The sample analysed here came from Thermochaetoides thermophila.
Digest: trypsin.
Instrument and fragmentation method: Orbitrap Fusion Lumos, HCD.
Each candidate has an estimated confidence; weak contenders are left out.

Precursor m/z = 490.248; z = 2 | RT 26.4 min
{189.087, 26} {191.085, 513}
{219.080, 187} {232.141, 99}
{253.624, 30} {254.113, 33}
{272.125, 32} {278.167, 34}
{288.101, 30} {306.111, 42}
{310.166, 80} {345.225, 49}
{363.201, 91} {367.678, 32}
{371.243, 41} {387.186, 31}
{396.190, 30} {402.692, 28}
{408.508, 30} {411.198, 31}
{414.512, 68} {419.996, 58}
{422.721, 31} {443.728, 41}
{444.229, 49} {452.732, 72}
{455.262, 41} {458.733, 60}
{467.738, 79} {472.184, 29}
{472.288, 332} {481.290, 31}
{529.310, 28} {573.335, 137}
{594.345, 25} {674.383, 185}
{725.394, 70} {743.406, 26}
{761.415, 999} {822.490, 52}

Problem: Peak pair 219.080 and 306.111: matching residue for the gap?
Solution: The observed gap, 87.031, agrees with the residue mass of serine (S), 87.032.

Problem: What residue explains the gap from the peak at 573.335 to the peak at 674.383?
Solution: The two peaks differ by 101.048; this matches threonine (T), residue mass 101.048.

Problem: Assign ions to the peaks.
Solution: 189.087 -> int(ST), 191.085 -> a2, 219.080 -> b2, 278.167 -> y5-H2O++, 288.101 -> b3-H2O, 306.111 -> b3, 387.186 -> int(STTP), 455.262 -> y4-NH3, 472.288 -> y4, 573.335 -> y5, 674.383 -> y6, 743.406 -> y7-H2O, 761.415 -> y7

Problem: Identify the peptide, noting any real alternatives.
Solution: SMSTTPSIR (secure, 99%)